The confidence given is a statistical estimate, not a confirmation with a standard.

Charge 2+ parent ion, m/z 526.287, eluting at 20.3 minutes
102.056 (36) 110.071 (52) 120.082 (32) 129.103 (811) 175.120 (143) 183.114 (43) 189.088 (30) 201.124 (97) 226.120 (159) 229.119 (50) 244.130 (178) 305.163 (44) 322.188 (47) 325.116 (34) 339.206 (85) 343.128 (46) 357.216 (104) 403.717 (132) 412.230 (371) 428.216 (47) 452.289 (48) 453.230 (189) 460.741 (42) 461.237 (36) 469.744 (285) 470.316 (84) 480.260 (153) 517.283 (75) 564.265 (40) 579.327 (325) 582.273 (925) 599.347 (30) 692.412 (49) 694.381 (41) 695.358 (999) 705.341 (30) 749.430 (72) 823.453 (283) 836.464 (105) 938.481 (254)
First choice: LDKIEMFR
ID confidence: 99%
Chemical formula: C47H78N12O13S
Monoisotopic mass: 1050.5532 Da
Backbone bonds with an ion: 7 of 7
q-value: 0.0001
Observed mass: 1050.559 Da
Order not fixed by the main ion series: none
Annotation: 695.358 [y5], 582.273 [y4], 412.230 [y6^2], 469.744 [y7^2], 823.453 [y6], 938.481 [y7], 453.230 [y3], 244.130 [int DK], 175.120 [y1], 403.717 [y6-17^2], 357.216 [b3], 201.124 [a2], 339.206 [b3-18], 517.283 [prec-18^2], 229.119 [b2], 452.289 [b4-18], 322.188 [y2], 305.163 [y2-17], 460.741 [y7-18^2], 564.265 [y4-18], 102.056 [imm. E], 120.082 [imm. F], 599.347 [b5]
Probably co-isolated: ESSGIVSFAR/2 at m/z 526.77, with 480.260 [y4], 579.327 [y5], 692.412 [y6], 749.430 [y7], 836.464 [y8]

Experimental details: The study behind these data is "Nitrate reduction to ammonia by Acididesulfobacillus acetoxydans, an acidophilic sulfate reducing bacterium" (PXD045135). Organism(s): Acididesulfobacillus acetoxydans. The proteins were cleaved with trypsin. MS instrument: Orbitrap Exploris 480 | fragmentation: HCD.